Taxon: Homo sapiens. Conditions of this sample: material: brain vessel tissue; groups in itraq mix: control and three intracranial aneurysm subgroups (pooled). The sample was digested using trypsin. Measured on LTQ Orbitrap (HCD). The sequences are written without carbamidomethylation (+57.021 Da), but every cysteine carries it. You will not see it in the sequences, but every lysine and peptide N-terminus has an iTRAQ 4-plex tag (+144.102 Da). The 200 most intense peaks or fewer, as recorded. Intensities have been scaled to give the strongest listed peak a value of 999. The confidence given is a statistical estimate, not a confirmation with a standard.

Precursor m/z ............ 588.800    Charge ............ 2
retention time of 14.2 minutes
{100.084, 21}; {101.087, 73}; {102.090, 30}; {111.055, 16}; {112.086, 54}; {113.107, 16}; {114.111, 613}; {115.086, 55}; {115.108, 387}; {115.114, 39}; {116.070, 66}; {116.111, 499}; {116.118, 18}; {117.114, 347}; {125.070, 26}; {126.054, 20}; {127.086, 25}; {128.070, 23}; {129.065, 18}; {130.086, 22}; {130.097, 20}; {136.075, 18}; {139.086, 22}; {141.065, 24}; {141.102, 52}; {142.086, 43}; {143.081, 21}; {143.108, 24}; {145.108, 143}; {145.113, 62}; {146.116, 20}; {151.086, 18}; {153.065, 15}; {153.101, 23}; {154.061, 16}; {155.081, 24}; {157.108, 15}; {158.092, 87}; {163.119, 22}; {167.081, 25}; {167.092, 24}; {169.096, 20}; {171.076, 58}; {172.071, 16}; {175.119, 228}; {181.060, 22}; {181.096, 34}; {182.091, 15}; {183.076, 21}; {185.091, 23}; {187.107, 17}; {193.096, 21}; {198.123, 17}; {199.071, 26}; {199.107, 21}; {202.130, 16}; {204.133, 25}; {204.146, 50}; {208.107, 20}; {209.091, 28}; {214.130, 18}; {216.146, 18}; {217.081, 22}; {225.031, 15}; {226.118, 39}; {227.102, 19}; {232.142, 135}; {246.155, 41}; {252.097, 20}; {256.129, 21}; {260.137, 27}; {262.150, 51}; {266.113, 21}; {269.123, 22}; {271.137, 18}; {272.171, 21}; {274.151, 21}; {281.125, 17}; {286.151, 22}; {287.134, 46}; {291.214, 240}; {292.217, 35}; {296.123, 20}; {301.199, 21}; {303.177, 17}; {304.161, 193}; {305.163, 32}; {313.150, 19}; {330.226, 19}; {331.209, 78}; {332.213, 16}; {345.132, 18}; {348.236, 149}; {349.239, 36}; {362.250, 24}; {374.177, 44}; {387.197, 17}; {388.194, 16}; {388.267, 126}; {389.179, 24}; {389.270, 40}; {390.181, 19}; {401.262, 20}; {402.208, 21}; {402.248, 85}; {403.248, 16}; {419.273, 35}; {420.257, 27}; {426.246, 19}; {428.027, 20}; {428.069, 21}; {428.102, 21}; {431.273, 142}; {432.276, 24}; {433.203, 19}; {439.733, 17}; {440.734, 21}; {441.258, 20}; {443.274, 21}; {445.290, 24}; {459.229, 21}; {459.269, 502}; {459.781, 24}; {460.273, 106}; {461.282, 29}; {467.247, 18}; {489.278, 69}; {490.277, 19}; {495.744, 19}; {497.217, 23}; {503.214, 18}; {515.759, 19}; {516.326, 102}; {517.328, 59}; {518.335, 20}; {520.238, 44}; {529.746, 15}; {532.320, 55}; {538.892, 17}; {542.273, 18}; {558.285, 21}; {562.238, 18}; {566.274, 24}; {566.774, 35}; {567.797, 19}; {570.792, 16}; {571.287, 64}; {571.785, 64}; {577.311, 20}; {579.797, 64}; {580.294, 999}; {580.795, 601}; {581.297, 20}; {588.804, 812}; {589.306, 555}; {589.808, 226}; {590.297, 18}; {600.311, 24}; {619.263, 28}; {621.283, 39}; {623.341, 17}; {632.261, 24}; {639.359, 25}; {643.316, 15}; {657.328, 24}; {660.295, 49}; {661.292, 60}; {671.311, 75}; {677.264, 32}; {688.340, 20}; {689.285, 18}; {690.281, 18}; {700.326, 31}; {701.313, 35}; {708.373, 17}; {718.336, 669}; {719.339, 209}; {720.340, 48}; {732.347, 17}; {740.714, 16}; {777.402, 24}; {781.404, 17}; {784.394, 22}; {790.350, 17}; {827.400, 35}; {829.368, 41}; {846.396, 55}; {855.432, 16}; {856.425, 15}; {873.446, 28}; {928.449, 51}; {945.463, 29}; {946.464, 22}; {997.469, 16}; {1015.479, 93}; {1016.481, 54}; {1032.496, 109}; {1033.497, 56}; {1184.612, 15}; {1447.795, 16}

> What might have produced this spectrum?
SVQPTSEER (almost certain)

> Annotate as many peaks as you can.
175.119 y1, 304.161 y2, 433.203 y3, 520.238 y4, 621.283 y5, 718.336 y6, 846.396 y7, 945.463 y8, 232.142 b1, 331.209 b2, 459.269 b3, 873.446 b7, 157.108 y1-H2O, 158.092 y1-NH3, 286.151 y2-H2O, 287.134 y2-NH3, 503.214 y4-NH3, 700.326 y6-H2O, 701.313 y6-NH3, 829.368 y7-NH3, 441.258 b3-H2O, 639.359 b5-H2O, 855.432 b7-H2O, 856.425 b7-NH3, 204.146 a1, 431.273 a3, 579.797 p-H2O^2+, 580.294 p-NH3^2+, 588.804 p^2+, 181.096 int(PT-H2O), 198.123 int(QP-CO), 199.071 int(SE-H2O), 199.107 int(PT), 217.081 int(SE), 226.118 int(QP), 112.086 imm. R-NH3, 145.108 cleaved tag, 114.111 reporter ion, 115.108 reporter ion, 115.114 reporter ion, 116.111 reporter ion, 116.118 reporter ion, 117.114 reporter ion, 305.163 y2 13C, 332.213 b2 13C, 432.276 a3 13C, 460.273 b3 13C, 580.795 p-NH3^2+ 13C, 581.297 p-NH3^2+ 13C2, 589.306 p^2+ 13C, 589.808 p^2+ 13C2, 719.339 y6 13C, 720.340 y6 13C2, 946.464 y8 13C

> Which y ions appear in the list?
y1, y2, y3, y4, y5, y6, y7 and y8.

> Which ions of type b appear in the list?
b1, b2, b3 and b7.

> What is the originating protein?
Septin-9 (SEPTIN9, Q9UHD8), residues 327 to 335.